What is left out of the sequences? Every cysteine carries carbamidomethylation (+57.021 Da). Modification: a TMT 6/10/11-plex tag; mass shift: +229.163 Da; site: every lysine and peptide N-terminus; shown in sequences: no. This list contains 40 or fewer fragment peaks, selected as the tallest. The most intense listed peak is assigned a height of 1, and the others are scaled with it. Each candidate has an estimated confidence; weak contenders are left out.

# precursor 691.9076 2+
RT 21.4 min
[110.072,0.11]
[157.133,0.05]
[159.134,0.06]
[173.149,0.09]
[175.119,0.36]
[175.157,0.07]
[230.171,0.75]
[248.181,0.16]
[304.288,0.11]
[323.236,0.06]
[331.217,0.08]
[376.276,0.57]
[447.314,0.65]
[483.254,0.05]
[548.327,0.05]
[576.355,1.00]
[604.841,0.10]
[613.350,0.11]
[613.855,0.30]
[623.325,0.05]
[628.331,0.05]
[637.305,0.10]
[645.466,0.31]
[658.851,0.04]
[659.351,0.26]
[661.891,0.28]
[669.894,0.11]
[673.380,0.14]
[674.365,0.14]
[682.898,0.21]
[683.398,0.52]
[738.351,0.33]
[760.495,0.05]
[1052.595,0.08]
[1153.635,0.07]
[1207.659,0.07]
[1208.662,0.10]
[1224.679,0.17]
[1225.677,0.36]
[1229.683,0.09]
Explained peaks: 175.119 -> y1; 645.466 -> y3; 760.495 -> y4; 1052.595 -> y6; 331.217 -> b1; 623.325 -> b3; 738.351 -> b4; 604.841 -> b6(2+); 682.898 -> p-H2O(2+); 683.398 -> p-NH3(2+); 230.171 -> whole tag
Candidate: TYEDLKR, more likely than not, 80%; alternatively anything else, less likely, 20%
Observed mass: 1381.801 Da

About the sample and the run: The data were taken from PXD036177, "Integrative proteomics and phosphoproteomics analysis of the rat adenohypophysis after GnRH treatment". The sample analysed here came from Rattus norvegicus. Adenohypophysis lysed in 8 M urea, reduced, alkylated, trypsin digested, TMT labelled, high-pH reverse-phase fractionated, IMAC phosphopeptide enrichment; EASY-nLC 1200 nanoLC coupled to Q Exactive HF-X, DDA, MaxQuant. Conditions of this sample: material: adenohypophysis; multiplexed conditions: negative control and GnRH (gonadorelin) treated. The proteins underwent trypsin digestion. Fragmentation | HCD.